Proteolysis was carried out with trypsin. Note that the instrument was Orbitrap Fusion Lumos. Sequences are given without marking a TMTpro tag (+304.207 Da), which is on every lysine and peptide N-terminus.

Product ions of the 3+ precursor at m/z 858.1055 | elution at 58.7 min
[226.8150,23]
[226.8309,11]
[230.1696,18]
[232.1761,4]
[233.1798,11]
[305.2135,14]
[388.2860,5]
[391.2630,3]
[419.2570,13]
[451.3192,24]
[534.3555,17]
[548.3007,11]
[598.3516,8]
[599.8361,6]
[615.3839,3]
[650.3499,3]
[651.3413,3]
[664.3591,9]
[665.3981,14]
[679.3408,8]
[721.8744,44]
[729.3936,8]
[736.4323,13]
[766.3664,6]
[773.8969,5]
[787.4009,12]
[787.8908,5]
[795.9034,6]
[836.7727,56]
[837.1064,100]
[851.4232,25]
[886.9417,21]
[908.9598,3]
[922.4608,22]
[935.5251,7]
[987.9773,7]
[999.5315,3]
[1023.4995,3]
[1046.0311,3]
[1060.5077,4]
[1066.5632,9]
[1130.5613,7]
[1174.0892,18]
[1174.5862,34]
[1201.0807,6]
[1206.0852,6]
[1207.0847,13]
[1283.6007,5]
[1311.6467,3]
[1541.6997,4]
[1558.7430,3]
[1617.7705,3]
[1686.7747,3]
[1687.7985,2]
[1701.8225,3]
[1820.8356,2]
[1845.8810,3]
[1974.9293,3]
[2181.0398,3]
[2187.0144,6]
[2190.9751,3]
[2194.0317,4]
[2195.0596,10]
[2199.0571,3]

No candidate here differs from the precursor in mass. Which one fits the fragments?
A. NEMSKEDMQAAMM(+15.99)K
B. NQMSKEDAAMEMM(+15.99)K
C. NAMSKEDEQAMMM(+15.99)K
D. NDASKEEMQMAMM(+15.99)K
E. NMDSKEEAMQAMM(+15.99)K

Candidate A.

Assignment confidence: confident, 99%
Peak assignments: 305.2135 tag ion, 391.2630 a1, 419.2570 b1, 451.3192 y1, 534.3555 y2-64, 548.3007 b2, 598.3516 y2, 599.8361 b5(2+), 651.3413 a3, 664.3591 b6(2+), 665.3981 y3-64, 679.3408 b3, 721.8744 b7(2+), 729.3936 y3, 736.4323 y4-64, 766.3664 b4, 787.4009 b8(2+), 836.7727 precursor-64(3+), 837.1064 precursor-64(3+)+i, 851.4232 b9(2+), 886.9417 b10(2+), 922.4608 b11(2+), 935.5251 y6-64, 987.9773 b12(2+), 999.5315 y6, 1066.5632 y7-64, 1130.5613 y7, 1701.8225 b9, 1974.9293 b12